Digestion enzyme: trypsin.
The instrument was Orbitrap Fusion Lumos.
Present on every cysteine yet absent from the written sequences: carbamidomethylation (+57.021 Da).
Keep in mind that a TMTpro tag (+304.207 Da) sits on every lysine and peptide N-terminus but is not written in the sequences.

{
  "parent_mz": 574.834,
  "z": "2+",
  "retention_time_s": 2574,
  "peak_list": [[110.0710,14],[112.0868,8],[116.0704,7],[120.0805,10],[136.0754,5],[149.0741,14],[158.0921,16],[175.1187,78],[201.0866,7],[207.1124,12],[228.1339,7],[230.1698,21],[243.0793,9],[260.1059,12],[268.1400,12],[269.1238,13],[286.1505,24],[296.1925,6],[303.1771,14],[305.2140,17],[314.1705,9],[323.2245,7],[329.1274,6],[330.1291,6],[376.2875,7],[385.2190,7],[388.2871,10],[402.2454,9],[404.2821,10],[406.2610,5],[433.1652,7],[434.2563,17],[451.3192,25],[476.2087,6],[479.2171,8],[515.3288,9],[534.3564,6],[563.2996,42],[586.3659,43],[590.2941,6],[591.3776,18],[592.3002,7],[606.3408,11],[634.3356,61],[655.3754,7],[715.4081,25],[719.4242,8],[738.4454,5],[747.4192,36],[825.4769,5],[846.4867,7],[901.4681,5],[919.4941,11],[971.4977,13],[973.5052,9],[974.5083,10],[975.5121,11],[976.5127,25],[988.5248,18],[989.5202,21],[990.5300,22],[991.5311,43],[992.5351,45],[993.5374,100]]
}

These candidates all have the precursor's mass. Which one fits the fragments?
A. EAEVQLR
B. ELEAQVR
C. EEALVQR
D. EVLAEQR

Answer: C
b and y ion matches: 5 for A, 5 for B, 11 for C and 5 for D.

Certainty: 0.99
Marked peaks:
112.0868	imm(R-NH3)
158.0921	y1-NH3
175.1187	y1
286.1505	y2-NH3
303.1771	y2
305.2140	cleaved tag
314.1705	int. EAL
385.2190	y3-NH3
402.2454	y3
406.2610	a1
434.2563	b1
515.3288	y4
563.2996	b2
586.3659	y5
606.3408	a3
634.3356	b3
715.4081	y6
719.4242	a4
747.4192	b4
846.4867	b5